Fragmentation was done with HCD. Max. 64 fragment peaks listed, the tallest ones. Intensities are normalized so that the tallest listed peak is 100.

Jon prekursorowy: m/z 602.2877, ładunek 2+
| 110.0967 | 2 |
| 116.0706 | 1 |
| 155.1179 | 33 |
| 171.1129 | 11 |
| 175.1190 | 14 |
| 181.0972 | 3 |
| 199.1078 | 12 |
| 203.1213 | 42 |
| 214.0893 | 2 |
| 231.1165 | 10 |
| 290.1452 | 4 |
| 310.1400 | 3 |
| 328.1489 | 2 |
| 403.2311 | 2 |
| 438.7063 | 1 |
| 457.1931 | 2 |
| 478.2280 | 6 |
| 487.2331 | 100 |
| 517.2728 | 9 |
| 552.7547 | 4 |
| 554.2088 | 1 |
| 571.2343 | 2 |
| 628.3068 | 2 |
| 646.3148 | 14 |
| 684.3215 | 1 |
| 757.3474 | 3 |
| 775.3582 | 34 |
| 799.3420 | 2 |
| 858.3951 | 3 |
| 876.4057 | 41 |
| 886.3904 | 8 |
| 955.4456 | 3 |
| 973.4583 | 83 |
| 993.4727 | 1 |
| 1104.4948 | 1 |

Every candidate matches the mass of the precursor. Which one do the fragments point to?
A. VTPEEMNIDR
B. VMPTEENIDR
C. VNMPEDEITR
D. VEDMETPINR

Choose B, VMPTEENIDR. b and y ions that find a matching peak: 6 for A, 13 for B, 3 for C and 3 for D.

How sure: 99%
Matched peaks: PT-CO internal at 171.1129, y1 at 175.1190, PT-H2O internal at 181.0972, PT internal at 199.1078, a2 at 203.1213, b2 at 231.1165, y2 at 290.1452, PTE-H2O internal at 310.1400, PTE internal at 328.1489, y3 at 403.2311, y7++ at 438.7063, PTEE internal at 457.1931, y8-H2O++ at 478.2280, y8++ at 487.2331, y4 at 517.2728, y9++ at 552.7547, PTEEN internal at 571.2343, y5-H2O at 628.3068, y5 at 646.3148, PTEENI internal at 684.3215, y6-H2O at 757.3474, y6 at 775.3582, y7-H2O at 858.3951, y7 at 876.4057, y8-H2O at 955.4456, y8 at 973.4583, y9 at 1104.4948